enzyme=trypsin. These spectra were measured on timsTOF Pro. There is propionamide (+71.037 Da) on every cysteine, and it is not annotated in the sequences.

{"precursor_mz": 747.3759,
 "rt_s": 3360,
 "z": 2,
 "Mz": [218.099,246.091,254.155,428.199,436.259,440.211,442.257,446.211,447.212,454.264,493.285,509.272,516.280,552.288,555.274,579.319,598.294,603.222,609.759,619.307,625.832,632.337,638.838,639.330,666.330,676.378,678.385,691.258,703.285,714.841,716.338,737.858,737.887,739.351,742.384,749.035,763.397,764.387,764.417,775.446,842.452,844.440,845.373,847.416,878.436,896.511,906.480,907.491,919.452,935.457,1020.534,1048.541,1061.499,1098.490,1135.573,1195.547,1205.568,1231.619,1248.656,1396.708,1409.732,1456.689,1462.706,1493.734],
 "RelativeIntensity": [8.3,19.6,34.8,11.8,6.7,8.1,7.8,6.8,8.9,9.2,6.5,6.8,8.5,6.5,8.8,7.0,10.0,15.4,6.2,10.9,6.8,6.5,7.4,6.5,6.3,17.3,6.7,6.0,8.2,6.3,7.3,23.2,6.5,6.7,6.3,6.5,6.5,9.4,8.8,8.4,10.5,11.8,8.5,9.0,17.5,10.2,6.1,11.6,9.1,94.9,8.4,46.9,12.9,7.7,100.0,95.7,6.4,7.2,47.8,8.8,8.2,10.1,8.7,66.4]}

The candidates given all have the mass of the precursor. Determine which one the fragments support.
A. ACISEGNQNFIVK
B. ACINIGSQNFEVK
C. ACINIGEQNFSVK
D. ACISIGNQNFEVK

Answer: D
The b and y ions that match come to 5 for A, 4 for B, 3 for C and 8 for D.

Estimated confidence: high
What each peak is: y6 (764.387), y7 (878.436), y8 (935.457), y9 (1048.541), y10 (1135.573), y11 (1248.656), b2 (246.091), b4 (446.211), y5-NH3 (619.307), b4-H2O (428.199), precursor (1493.734)